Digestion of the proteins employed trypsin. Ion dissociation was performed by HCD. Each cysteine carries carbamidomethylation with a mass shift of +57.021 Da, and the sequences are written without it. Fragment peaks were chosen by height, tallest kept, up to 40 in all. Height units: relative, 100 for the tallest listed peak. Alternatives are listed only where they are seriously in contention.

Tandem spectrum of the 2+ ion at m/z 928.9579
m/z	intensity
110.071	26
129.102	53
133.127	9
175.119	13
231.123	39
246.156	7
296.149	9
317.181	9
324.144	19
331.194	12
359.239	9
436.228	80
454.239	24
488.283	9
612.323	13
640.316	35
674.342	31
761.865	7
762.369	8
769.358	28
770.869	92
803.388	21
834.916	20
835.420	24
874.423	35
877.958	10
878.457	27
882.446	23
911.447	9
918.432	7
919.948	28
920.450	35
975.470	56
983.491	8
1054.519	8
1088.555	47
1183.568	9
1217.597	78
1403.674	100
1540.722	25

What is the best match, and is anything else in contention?
STKHWELTAEGEEIAR (confident, 99%)

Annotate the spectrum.
imm. H (110.071), y1 (175.119), y2 (246.156), internal HW-CO (296.149), b3 (317.181), internal HW (324.144), y3 (359.239), b4-H2O (436.228), b4 (454.239), y4 (488.283), a5 (612.323), b5 (640.316), y6 (674.342), y13-H2O^2 (761.865), y13-H2O^2 13C (762.369), b6 (769.358), y13^2 (770.869), y7 (803.388), y14^2 (834.916), y14^2 13C (835.420), y8 (874.423), b7 (882.446), p-H2O^2 (919.948), p-NH3^2 (920.450), y9 (975.470), b8 (983.491), b9 (1054.519), y10 (1088.555), b10 (1183.568), y11 (1217.597), y12 (1403.674), y13 (1540.722)

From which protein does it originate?
Phenylalanine--tRNA ligase alpha subunit (FARSA, Q9Y285), residues 57 to 72.

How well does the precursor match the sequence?
Theoretical m/z = 928.9605, thus error = -2.8 ppm.